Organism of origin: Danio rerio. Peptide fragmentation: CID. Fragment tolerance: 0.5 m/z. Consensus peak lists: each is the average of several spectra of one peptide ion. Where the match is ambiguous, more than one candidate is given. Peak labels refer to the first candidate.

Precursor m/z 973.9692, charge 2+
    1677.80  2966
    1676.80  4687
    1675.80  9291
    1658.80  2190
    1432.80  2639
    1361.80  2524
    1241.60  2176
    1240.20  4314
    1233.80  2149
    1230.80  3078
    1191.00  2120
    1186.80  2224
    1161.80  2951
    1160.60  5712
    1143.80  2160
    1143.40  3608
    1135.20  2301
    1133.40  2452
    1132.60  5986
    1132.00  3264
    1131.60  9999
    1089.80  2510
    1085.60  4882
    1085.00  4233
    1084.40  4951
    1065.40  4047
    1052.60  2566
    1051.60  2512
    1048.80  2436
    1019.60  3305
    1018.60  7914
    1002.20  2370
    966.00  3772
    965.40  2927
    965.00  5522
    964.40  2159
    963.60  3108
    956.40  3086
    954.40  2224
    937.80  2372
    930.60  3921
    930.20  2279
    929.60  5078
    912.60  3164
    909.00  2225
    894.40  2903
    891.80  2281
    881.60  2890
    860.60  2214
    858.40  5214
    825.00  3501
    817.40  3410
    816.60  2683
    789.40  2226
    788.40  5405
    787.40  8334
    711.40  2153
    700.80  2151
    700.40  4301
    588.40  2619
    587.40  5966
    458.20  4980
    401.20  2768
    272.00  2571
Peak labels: y2 or a3 (272.00) | y3 (401.20) | y4 (458.20) | y5 (587.40) | y5 M+1 (588.40) | y6 (700.40) | y7 (787.40) | y7 M+1 (788.40) | b8 (816.60) | y8 (858.40) | b9 (929.60) | precursor-H2O 2+ (965.00) | y9 (1018.60) | y9 M+1 (1019.60) | y10 (1131.60) | b11 (1160.60) | y11 (1230.80) | y12 (1361.80) | y13 (1432.80) | b16-NH3 (1658.80) | b16 (1675.80) | b16 M+1 (1676.80)
Peptide: GIESQAMVLC(+57.02)ASIEGEPR (99%)
Modified residues: carbamidomethylation on C10
Chemical formula: C80H135N23O29S2
Calculated mass: 1945.9237 Da
Explained intensity: 46%
Cleavages seen: 12 of 17
Residues the ladder does not order: G1-Q5, P17-R18